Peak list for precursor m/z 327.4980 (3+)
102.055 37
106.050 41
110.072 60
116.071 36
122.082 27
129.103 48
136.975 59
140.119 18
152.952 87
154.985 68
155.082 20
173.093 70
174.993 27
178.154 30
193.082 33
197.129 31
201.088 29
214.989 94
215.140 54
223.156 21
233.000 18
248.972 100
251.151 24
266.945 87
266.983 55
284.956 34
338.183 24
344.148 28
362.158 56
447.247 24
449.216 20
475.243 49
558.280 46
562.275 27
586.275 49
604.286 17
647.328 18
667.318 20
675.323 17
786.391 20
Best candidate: AEISHHISS, probability 99%
Modifications: none
Mass error: -0.1 ppm
Explained intensity: 22%
Bonds covered: 5 of 8
Protein match: Gametocyte-specific factor 1 (GTSF1, Q8WW33)
Protein's organism: Homo sapiens
Measured neutral mass: 979.472 Da
Residues the ladder does not order: A1-E2, S4-H6
Annotated peaks: 173.093 -> a2, 110.072 -> imm H, 106.050 -> y1, 102.055 -> imm E, 193.082 -> y2, 201.088 -> b2, 562.275 -> y5-H2O, 667.318 -> y6, 647.328 -> a6, 675.323 -> b6

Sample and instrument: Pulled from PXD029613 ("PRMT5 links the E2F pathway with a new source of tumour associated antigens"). Organism: Homo sapiens. Conditions of this sample: strain: HCT116; material: colon cancer cells. Sample preparation did not include digestion with a protease. Analysis was carried out on Orbitrap Fusion Lumos.